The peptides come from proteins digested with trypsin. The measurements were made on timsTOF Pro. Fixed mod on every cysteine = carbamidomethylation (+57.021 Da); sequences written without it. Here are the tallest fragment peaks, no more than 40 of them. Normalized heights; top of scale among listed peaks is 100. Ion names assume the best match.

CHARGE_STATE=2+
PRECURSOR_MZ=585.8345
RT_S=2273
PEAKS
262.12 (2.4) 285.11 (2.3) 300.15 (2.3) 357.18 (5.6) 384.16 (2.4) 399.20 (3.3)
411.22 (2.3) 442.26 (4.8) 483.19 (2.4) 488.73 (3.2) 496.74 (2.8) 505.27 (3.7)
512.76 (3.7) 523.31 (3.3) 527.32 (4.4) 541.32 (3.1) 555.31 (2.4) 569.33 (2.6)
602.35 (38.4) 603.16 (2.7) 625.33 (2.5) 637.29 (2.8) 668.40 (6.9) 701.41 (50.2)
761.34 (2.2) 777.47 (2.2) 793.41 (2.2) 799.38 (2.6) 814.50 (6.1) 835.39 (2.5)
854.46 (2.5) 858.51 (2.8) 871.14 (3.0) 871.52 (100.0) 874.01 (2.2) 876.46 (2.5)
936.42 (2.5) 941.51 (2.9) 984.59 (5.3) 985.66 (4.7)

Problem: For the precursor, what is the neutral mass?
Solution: A neutral mass of 1169.654 Da follows from (m/z − 1.00728) × 2.

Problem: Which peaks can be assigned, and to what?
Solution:
300.15	b3
357.18	b4
527.32	y5-H2O
569.33	b6
602.35	y6
701.41	y7
814.50	y8
854.46	b9
871.52	y9
984.59	y10

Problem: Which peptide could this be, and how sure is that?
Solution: DAIGIVGEVLGK (prob. 0.99)

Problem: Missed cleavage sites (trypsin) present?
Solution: None present.

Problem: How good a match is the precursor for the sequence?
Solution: With a calculated m/z of 585.8401, the error comes to -9.5 ppm.

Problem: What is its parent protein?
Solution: NmrA-like domain-containing protein (PDIGIT_LOCUS9215, A0A9W4XL94), residues 217 to 228.